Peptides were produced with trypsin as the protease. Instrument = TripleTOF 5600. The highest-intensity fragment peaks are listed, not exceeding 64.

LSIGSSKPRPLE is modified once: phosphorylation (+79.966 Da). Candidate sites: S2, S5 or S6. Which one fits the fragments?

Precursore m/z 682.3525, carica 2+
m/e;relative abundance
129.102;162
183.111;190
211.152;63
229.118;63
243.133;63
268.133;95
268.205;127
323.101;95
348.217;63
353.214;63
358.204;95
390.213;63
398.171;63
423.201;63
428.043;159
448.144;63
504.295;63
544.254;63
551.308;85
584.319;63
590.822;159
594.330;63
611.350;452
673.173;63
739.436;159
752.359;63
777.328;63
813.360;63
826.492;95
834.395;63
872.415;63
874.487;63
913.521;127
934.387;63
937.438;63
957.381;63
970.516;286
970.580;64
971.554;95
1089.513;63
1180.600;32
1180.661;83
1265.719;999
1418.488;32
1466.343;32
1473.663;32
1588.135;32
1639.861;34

On the basis of y8 at 913.521 and y9 at 970.516, the site that fits is S2, not S5. y7 at 826.492, y8 at 913.521 and y9 at 970.516: consistent with S2, not with S6. S2 is the site: LS[+79.9663]IGSSKPRPLE.

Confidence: firm
Labelled peaks: 183.111 -> b2-H3PO4, 243.133 -> y2-H2O, 353.214 -> b4-H3PO4, 358.204 -> y3, 594.330 -> y5-NH3, 611.350 -> y5, 739.436 -> y6, 826.492 -> y7, 913.521 -> y8, 970.516 -> y9